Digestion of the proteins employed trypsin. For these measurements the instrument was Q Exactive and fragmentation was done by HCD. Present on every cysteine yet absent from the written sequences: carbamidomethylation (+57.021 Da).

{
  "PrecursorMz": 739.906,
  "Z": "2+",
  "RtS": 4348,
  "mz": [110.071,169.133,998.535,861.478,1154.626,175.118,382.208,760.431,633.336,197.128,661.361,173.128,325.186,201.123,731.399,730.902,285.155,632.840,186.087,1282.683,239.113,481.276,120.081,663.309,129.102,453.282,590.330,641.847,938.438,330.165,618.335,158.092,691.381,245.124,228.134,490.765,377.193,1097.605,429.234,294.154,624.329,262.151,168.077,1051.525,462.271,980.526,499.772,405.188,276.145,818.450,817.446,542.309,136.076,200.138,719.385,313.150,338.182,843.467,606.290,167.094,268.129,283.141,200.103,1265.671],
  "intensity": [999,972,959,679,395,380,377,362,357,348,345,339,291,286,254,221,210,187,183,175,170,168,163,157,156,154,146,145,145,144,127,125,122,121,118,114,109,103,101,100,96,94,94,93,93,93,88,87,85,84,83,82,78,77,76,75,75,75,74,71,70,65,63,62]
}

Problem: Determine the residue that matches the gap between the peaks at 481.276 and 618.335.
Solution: For a gap of 137.059, the match is histidine (H), with residue mass 137.059.

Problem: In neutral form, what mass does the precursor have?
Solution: Subtract 1.00728 from the m/z and multiply the result by 2: 1477.797 Da.

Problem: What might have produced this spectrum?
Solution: {"PVQGVHTVAQTVSR": "firm"}

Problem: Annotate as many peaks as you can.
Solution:
110.071,immonium H
158.092,y1-NH3
169.133,a2
173.128,int TV-CO
175.118,y1
186.087,int QG
197.128,b2
200.103,int AQ
200.138,int VQ-CO
201.123,int TV
228.134,int VQ
239.113,int HT
245.124,y2-NH3
262.151,y2
285.155,int VQG
294.154,int GVH
325.186,b3
338.182,int VHT
382.208,b4
453.282,a5
462.271,y4
481.276,b5
490.765,y9-H2O++
499.772,y9++
590.330,y5
618.335,b6
632.840,y12-H2O++
633.336,y12-NH3++
641.847,y12++
661.361,y6
691.381,y13++
719.385,b7
730.902,p-H2O++
731.399,p-NH3++
760.431,y7
818.450,b8
843.467,y8-H2O
861.478,y8
980.526,y9-H2O
998.535,y9
1097.605,y10
1154.626,y11
1282.683,y12